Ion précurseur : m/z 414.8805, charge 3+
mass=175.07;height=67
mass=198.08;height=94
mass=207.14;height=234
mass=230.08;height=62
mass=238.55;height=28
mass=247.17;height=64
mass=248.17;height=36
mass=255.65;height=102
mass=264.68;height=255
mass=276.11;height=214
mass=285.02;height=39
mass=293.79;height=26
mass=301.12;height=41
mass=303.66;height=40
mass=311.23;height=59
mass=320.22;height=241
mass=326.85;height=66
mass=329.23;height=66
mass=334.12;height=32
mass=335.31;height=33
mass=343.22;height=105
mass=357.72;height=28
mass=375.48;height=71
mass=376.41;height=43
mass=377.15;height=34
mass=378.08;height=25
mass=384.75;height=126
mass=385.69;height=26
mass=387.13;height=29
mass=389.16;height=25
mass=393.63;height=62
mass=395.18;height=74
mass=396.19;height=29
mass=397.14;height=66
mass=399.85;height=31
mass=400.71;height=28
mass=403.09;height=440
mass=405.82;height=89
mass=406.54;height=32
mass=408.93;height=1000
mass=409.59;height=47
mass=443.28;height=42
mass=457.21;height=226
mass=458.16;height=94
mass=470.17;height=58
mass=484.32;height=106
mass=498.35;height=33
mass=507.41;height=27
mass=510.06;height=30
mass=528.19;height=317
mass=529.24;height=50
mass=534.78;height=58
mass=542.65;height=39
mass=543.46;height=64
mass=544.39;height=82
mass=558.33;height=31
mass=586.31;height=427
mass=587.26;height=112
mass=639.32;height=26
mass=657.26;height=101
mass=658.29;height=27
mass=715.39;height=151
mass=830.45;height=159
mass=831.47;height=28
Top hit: [TMT6plex]-INEEDHTR
Match probability: 99%
Error: -0.5 ppm
Explained intensity: 68%
Cleavages seen: 7 of 7
From protein: Creatine kinase S-type, mitochondrial (Ckmt2, Q6P8J7)
Residues: 263-270
Taxon: Mus musculus
Precursor neutral mass: 1241.620 Da
Residues whose order the peaks leave open: none
Labelled peaks:
ion	m/z
y1	175.07
y3(2+)	207.14
y4-H2O(2+)	255.65
y4(2+)	264.68
y2	276.11
y5-H2O(2+)	320.22
y5(2+)	329.23
b1	343.22
y6-H2O(2+)	384.75
y6(2+)	393.63
y3-H2O	395.18
precursor-H2O(3+)	408.93
b2	457.21
b2 iso1	458.16
b6(2+)	484.32
y4	528.19
y4 iso1	529.24
b7(2+)	534.78
a3	558.33
b3	586.31
b3 iso1	587.26
y5	657.26
y5 iso1	658.29
b4	715.39
b5	830.45
b5 iso1	831.47

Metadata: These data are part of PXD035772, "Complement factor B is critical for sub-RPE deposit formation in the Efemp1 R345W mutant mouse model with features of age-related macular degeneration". The sample analysed here came from Mus musculus. Peptides were generated by digestion with trypsin. The instrument in this experiment was Orbitrap Fusion Lumos; ions were fragmented by CID. Fragment tolerance: 0.5 m/z.